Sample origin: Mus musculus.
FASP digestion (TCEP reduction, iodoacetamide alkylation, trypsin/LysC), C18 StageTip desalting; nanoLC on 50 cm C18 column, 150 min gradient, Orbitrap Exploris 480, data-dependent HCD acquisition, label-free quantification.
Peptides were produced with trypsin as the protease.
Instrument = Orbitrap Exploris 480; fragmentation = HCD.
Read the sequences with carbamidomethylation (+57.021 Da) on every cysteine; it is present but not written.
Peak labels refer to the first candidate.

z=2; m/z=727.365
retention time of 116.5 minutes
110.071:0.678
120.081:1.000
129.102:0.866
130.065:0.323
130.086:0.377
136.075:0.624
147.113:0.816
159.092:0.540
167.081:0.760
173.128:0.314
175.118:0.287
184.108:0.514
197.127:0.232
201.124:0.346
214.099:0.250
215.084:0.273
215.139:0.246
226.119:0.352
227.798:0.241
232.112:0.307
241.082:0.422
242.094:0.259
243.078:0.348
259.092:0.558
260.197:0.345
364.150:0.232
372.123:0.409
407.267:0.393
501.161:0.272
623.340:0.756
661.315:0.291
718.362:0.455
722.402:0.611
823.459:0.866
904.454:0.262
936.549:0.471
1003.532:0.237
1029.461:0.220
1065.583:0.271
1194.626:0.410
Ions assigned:
y1	147.113
y2	260.197
y3	407.267
y5	623.340
y6	722.402
y7	823.459
y8	936.549
y9	1065.583
y10	1194.626
y1-H2O	129.102
y1-NH3	130.086
b2-H2O	242.094
b2-NH3	243.078
b3-NH3	372.123
b4-NH3	501.161
b9-H2O	1029.461
a2	232.112
parent-H2O²⁺	718.362
internal-TV-CO	173.128
internal-LT-H2O	197.127
internal-TV	201.124
internal-LT	215.139
internal-EE-H2O	241.082
internal-EE	259.092
internal-SEF	364.150
F immonium	120.081
Possible identities:
1. QMEELTVSEFLK (prob. 0.99)
Mods: none; Bond coverage: 9 of 11; Protein: Baculoviral IAP repeat-containing protein 5 (Birc5, O70201); Position in protein: 92-103; Order not shown by the fragments: Q1-M2, S8-E9